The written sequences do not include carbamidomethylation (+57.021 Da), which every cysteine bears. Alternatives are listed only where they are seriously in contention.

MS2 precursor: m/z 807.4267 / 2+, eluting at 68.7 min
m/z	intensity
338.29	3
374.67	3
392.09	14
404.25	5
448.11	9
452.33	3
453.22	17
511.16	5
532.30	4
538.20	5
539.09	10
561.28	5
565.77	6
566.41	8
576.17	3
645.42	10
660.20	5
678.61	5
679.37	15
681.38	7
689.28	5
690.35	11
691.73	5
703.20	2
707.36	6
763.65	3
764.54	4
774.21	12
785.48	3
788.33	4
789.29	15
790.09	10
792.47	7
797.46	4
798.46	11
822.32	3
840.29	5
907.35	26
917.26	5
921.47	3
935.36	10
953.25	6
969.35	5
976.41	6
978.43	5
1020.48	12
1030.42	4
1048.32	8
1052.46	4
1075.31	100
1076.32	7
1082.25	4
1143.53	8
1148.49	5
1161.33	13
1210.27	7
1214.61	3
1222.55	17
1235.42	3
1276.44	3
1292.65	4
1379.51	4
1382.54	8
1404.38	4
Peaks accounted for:
- 338.29: y(3)+
- 453.22: y(4)+
- 679.37: y(6)+
- 792.47: y(7)+
- 907.35: y(8)+
- 1020.48: y(9)+
- 1148.49: y(10)+
- 1292.65: y(12)+
- 707.36: b(7)+
- 822.32: b(8)+
- 935.36: b(9)+
- 1048.32: b(10)+
- 1161.33: b(11)+
- 1276.44: b(12)+
- 448.11: b(5)-H2O+
- 576.17: b(6)-H2O+
- 689.28: b(7)-H2O+
- 917.26: b(9)-H2O+
- 1030.42: b(10)-H2O+
- 1143.53: b(11)-H2O+
- 690.35: y(13)++ or b(7)-NH3+
- 798.46: parent-H2O++
Call: AYSGSQIDILIDQGK(+6) - confident
Mods: a heavy SILAC label on K15
Species: Mus musculus
Order taken from the database: A1-S3, G4-S5, Q13-K15

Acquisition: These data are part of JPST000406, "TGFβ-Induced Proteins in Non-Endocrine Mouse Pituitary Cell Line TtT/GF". The sample was sourced from Mus musculus. Conditions of this sample: strain: TtT/GF; material: cultured cells; silac mix: vehicle (light) and TGFβ (heavy); fraction: fraction 3. The protease used was trypsin. Spectra from LTQ Orbitrap. Low-resolution MS/MS; allow 0.5 m/z on fragment masses.